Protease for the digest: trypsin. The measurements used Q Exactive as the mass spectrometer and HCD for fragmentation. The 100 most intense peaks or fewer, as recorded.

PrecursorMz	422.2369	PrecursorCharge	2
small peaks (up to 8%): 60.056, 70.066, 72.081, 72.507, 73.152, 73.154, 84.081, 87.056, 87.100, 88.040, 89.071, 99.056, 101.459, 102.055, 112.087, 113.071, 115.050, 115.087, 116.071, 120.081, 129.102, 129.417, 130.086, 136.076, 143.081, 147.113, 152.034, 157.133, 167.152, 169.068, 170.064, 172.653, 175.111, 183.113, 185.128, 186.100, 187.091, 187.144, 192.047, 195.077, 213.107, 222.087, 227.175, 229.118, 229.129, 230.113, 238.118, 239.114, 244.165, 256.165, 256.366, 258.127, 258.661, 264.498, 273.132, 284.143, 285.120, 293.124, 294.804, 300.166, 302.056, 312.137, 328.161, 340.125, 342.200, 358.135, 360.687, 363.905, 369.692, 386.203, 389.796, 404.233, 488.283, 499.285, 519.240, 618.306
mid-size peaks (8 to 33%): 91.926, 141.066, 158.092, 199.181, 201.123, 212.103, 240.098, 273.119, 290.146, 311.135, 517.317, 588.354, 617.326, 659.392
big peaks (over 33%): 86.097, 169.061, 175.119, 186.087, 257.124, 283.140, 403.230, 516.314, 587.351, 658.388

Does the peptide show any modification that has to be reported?
The answer is no.

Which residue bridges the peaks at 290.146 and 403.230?
Peak-to-peak difference 113.084; matches leucine or isoleucine (L/I), residue mass 113.084.

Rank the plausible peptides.
ANAAILDR
Confidence in the match: almost certain, 99%

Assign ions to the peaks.
b2 186.09, y4 516.31, imm L/I 86.10, y1 175.12, y3 403.23, y6 658.39, b3 257.12, y5 587.35, b2-17 169.06, internal LD-28 201.12, a2 158.09, b4-17 311.14, y4 iso1 517.32, y6 iso1 659.39, y2 290.15, b3-17 240.10, y5 iso1 588.35, internal IL-28 199.18, y2-17 273.12, b2 iso1 187.09, y3-17 386.20, imm D 88.04, internal AI-28 157.13, internal AAI 256.17, y3 iso1 404.23, internal AA-28 115.09, imm N 87.06, internal IL 227.18, b4 328.16, imm R-17 112.09, b2-17 iso1 170.06, internal AI 185.13, y4^2 258.66, a4 300.17, b4-17 iso1 312.14, internal AA 143.08, internal LD 229.12, b3 iso1 258.13, imm L/I iso1 87.10, b3-18 239.11, y4-17 499.29, a3 229.13, internal ILD 342.20

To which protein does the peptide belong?
Ribosome-recycling factor (frr, A3DE56, Acetivibrio thermocellus), residues 30 to 37.